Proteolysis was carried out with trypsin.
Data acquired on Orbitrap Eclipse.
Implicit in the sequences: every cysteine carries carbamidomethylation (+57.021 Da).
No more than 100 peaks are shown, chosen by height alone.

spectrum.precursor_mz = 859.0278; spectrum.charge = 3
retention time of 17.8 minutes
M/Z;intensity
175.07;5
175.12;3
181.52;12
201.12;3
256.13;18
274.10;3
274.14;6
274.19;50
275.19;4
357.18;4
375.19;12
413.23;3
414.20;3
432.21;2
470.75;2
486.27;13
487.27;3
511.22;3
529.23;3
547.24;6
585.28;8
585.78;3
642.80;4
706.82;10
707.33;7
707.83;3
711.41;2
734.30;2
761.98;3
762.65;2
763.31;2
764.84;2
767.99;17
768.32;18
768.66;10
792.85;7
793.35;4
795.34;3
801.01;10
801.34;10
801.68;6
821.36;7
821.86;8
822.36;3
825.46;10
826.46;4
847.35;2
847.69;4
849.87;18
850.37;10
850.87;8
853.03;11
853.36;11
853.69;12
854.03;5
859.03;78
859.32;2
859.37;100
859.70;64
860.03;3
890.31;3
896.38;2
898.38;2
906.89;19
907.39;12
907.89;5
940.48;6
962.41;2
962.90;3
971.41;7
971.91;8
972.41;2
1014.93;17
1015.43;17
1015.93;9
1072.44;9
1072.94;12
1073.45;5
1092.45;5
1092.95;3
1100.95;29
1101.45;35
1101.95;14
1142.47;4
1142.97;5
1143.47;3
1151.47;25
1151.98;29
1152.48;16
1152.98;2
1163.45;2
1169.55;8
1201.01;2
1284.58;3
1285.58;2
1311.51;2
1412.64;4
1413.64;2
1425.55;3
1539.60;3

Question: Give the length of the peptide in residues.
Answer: Peptide length = 28 residues.

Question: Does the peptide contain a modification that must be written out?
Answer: None to report.

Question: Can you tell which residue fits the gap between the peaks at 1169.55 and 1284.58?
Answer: Between the peaks lies a gap of 115.03, matching aspartate (D), for which the residue mass is 115.03.

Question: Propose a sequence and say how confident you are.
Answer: SSVTGDSENGGGDGADGGDDGGPKPDVR
Posterior probability: 99%
Next best: none

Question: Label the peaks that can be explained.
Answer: 175.07 = b2, 175.12 = y1, 201.12 = int. VT, 256.13 = b3-H2O, 274.10 = int. TGD, 274.14 = b3, 274.19 = y2, 275.19 = y2 M+1, 357.18 = b4-H2O, 375.19 = b4, 413.23 = y8++, 414.20 = b5-H2O, 432.21 = b5, 470.75 = y9++, 486.27 = y4, 487.27 = y4 M+1, 529.23 = b6-H2O, 547.24 = b6, 585.28 = y12++, 585.78 = y12++ M+1, 642.80 = y13++, 706.82 = y15++, 707.33 = y15++ M+1, 707.83 = y15++ M+2, 711.41 = y6, 763.31 = b8, 767.99 = y25+++, 768.32 = y25+++ M+1, 768.66 = y25+++ M+2, 792.85 = y17++, 793.35 = y17++ M+1, 801.01 = y26+++, 801.34 = y26+++ M+1, 801.68 = y26+++ M+2, 821.36 = y18++, 821.86 = y18++ M+1, 822.36 = y18++ M+2, 825.46 = y8, 826.46 = y8 M+1, 849.87 = y19++, 850.37 = y19++ M+1, 850.87 = y19++ M+2, 853.03 = precursor-H2O+++, 853.36 = precursor-H2O+++ M+1, 853.69 = precursor-H2O+++ M+2, 854.03 = precursor-H2O+++ M+3, 859.03 = precursor+++, 859.37 = precursor+++ M+1, 859.70 = precursor+++ M+2, 860.03 = precursor+++ M+3, 898.38 = y20-NH3++, 906.89 = y20++, 907.39 = y20++ M+1, 907.89 = y20++ M+2, 940.48 = y9, 962.41 = y21-H2O++, 962.90 = y21-H2O++ M+1, 971.41 = y21++, 971.91 = y21++ M+1, 972.41 = y21++ M+2, 1014.93 = y22++, 1015.43 = y22++ M+1, 1015.93 = y22++ M+2, 1072.44 = y23++, 1072.94 = y23++ M+1, 1073.45 = y23++ M+2, 1092.45 = y24-NH3++, 1092.95 = y24-NH3++ M+1, 1100.95 = y24++, 1101.45 = y24++ M+1, 1101.95 = y24++ M+2, 1163.45 = b13, 1169.55 = y12, 1201.01 = y26++, 1284.58 = y13, 1285.58 = y13 M+1, 1412.64 = y15, 1413.64 = y15 M+1